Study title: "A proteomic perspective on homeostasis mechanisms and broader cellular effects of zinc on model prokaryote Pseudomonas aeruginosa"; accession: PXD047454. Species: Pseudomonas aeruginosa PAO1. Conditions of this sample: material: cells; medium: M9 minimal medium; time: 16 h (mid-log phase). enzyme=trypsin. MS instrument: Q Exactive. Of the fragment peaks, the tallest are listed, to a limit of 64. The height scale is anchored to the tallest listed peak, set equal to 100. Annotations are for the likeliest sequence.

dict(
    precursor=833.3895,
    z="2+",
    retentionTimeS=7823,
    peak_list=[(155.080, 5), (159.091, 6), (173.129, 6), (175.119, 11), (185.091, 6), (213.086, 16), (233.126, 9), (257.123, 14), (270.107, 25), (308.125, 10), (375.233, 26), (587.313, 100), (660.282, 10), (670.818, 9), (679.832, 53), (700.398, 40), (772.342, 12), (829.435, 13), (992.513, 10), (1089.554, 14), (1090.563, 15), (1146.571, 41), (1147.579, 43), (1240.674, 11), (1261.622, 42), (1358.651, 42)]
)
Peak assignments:
- y5, 587.313
- y12²⁺, 679.832
- y10 iso1, 1147.579
- y11, 1261.622
- y12, 1358.651
- y10, 1146.571
- y6, 700.398
- y3, 375.233
- int PDG, 270.107
- int PD, 213.086
- y9 iso1, 1090.563
- y9, 1089.554
- y7, 829.435
- y1, 175.119
- y8, 992.513
- b3, 308.125
- y12-H2O²⁺, 670.818
- int PD-CO, 185.091
- int GP, 155.080
Ranked matches: {"SGYPDGPYELPDSLR": "99%"}
Mods: none
Calculated monoisotopic mass: 1664.7682 Da
Mass error: -2.3 ppm
Cleavages seen: 10 of 14
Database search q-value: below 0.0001
Source protein: Ribonuclease D (rnd, Q9I450)
Position in protein: 342-356
Taxon: Pseudomonas aeruginosa
Neutral mass: 1664.764 Da